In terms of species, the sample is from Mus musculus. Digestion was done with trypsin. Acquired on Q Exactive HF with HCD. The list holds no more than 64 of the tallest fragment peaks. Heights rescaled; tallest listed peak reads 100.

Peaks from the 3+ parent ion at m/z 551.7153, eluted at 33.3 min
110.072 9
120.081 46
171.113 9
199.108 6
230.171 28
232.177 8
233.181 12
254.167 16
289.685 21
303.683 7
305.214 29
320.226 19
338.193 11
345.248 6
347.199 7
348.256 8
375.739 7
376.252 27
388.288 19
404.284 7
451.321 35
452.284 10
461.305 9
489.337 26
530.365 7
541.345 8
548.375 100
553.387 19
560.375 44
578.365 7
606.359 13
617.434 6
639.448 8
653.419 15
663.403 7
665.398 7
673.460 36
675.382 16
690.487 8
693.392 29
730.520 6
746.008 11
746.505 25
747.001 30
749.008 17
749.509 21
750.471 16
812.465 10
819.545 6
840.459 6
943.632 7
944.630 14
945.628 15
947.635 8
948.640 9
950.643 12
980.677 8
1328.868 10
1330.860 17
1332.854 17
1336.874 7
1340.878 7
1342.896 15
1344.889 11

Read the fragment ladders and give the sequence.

Precursor m/z 551.7153 at 3+ works out to 1652.124 Da neutral mass.

y-ion ladder, read starting at the C-terminus, from H2O plus a proton (19.018):
y1 451.321: +432.303 = K(+304.21)
y2 548.375: +97.054 = P
y3 980.677: +432.302 = K(+304.21)
Between the last y ion and the whole peptide (MH+): 672.45 = a gap that this step does not resolve

b series, N-terminal residue first, counted from a proton (1.007):
b1 376.252: +375.245 = A with the terminal +304.21
b2 489.337: +113.085 = L/I
b3 560.375: +71.038 = A
b4 673.460: +113.085 = L/I
Whole peptide (MH+, less water) minus the last b ion: 961.66 = a gap that this step does not resolve

Sequence matched: (tmtpro)-ALAIK(tmtpro)PK(tmtpro) (theoretical mass 1652.117 Da). The steps do not tell L from I, so the letters chosen there are not shown by the ladders.

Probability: 99%
Fragment ions: 305.214 -> whole tag, 348.256 -> a1, 376.252 -> b1, 451.321 -> y1, 489.337 -> b2, 530.365 -> y2-18, 548.375 -> y2, 553.387 -> b5^2, 560.375 -> b3, 617.434 -> int. AIK(tmtpro), 639.448 -> y6^2, 673.460 -> b4, 730.520 -> int. LAIK(tmtpro), 980.677 -> y3